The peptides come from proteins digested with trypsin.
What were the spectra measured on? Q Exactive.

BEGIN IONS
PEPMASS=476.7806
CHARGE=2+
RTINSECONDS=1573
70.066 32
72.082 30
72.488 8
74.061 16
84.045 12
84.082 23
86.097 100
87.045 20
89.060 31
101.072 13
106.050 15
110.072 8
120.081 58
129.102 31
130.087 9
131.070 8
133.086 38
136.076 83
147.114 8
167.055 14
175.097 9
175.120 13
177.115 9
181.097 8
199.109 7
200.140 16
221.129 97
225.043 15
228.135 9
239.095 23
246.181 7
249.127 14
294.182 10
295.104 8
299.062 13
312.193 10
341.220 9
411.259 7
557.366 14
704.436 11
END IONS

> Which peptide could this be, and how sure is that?
TFFPTLVK
Reliability: 0.98

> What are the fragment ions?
{"86.10": "imm(L/I)", "221.13": "a2", "120.08": "imm(F)", "70.07": "imm(P)", "129.10": "y1-H2O", "72.08": "imm(V)", "84.08": "imm(K-NH3)", "74.06": "a1", "557.37": "y5", "249.13": "b2", "704.44": "y6", "294.18": "int(PTL-H2O)", "312.19": "int(PTL)", "130.09": "y1-NH3", "147.11": "y1", "181.10": "int(PT-H2O)", "199.11": "int(PT)", "411.26": "int(PTLV)", "246.18": "y2"}

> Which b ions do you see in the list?
b2.

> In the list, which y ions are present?
y1, y2, y5 and y6.

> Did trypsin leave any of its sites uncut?
It has none.

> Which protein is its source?
Putative Cytochrome P450 (NITMOv2_0520, A0A0K2G7L5), residues 143 to 150.